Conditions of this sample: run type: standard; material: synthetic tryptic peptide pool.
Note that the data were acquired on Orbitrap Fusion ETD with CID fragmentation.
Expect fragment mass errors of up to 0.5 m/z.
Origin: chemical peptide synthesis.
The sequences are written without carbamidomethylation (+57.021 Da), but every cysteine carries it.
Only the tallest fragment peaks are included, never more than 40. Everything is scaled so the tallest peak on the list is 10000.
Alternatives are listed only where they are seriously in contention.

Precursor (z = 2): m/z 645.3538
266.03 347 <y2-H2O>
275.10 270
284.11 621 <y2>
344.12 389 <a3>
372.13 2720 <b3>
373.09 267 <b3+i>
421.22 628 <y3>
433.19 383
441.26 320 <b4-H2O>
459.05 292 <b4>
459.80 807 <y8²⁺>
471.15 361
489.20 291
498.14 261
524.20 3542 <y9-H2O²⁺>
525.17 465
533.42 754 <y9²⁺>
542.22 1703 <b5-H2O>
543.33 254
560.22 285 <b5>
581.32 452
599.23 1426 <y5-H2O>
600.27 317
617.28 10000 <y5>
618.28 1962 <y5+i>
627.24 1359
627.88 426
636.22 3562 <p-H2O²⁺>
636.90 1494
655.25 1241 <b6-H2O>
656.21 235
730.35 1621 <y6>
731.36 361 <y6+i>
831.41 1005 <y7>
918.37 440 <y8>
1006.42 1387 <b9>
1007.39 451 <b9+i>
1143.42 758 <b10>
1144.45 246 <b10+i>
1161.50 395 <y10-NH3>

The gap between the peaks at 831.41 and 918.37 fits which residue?
Difference 86.96, in line with serine (S) (residue mass 87.03).

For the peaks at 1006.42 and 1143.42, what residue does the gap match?
The gap amounts to 137.00; the matching residue is histidine (H) at residue mass 137.06.

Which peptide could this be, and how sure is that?
[-17.0265]-QLFSTLPVHHK, probability 99%

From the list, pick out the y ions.
y2, y3, y5, y6, y7, y8 and y9.